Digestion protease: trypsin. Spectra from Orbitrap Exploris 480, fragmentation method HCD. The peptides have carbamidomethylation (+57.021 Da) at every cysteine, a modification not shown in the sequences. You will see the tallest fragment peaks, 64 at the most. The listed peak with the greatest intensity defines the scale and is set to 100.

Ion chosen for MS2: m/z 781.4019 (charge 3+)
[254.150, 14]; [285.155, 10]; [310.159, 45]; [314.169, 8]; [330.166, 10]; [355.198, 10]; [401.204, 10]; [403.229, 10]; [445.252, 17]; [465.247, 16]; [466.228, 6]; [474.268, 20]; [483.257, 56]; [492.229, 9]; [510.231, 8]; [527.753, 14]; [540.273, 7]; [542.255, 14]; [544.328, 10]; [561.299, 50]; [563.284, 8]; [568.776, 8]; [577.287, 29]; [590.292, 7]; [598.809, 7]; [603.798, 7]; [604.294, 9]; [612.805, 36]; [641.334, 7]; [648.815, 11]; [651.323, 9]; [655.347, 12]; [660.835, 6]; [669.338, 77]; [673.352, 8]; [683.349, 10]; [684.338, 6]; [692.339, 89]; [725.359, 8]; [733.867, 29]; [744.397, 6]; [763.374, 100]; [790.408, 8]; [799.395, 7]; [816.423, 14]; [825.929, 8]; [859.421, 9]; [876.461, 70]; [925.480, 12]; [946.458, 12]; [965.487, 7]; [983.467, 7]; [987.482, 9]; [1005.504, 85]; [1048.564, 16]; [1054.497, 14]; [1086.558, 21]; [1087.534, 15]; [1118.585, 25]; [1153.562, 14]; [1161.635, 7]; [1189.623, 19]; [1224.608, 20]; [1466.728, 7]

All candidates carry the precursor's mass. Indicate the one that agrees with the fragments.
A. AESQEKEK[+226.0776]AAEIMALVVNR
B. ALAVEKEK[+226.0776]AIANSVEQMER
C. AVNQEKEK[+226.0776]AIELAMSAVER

C, sequence AVNQEKEK[+226.0776]AIELAMSAVER. Matching the b and y ions to the spectrum gives 0 for A, 0 for B and 21 for C.

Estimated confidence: 0.90
Assignments: b3 at 285.155, int(AIE) at 314.169, y3 at 403.229, y4 at 474.268, b5 at 542.255, y5 at 561.299, b8-NH3++ at 568.776, b8++ at 577.287, b9-H2O++ at 603.798, b9-NH3++ at 604.294, b9++ at 612.805, b10-NH3++ at 660.835, int(KEK[+226.0776]A) at 683.349, y6 at 692.339, b11-NH3++ at 725.359, b11++ at 733.867, y7 at 763.374, b12++ at 790.408, b7 at 799.395, b13++ at 825.929, y8 at 876.461, y15++ at 965.487, y9-H2O at 987.482, y9 at 1005.504, y10 at 1118.585, b8 at 1153.562, y11 at 1189.623, b9 at 1224.608, b11 at 1466.728